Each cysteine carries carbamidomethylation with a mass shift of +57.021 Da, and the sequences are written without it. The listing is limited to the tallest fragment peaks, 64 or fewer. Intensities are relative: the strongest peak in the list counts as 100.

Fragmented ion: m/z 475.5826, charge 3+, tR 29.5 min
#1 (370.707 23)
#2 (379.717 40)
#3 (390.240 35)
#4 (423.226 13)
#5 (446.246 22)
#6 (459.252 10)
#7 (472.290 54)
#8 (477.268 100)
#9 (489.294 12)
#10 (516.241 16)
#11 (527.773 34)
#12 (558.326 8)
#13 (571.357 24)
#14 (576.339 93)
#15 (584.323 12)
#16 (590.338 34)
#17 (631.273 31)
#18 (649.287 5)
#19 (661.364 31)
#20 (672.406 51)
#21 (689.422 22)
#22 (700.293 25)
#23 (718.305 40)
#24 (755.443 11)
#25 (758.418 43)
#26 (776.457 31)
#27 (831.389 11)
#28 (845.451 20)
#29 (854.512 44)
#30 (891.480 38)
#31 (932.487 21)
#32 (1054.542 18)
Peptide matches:
  QELYDSLVSKDK	99%
Chemical formula: C62H101N15O23
Monoisotopic mass: 1423.7195 Da
Matched intensity: 59%
Bond coverage: 8 of 11
Order not fixed by the main ion series: Q1-E2, K10-K12
Annotated peaks:
390.240 y3+
446.246 y8++
459.252 y4-H2O+
477.268 y4+
516.241 b4-H2O+
527.773 y9++
558.326 y5-H2O+
576.339 y5+
584.323 y10++
631.273 b5-H2O+
649.287 b5+
672.406 y6-NH3+
689.422 y6+
718.305 b6-H2O+
776.457 y7+
831.389 b7-H2O+
891.480 y8+
1054.542 y9+

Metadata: The sample derives from Arabidopsis thaliana. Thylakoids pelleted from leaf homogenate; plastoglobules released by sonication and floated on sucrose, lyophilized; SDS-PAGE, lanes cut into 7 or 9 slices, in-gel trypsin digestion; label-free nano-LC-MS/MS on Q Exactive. Sample details: strain: Col-0; time: 2.5 weeks growth; medium: soil, 16 hour photoperiod. Proteins were subjected to digestion with trypsin. Spectrometer: Q Exactive.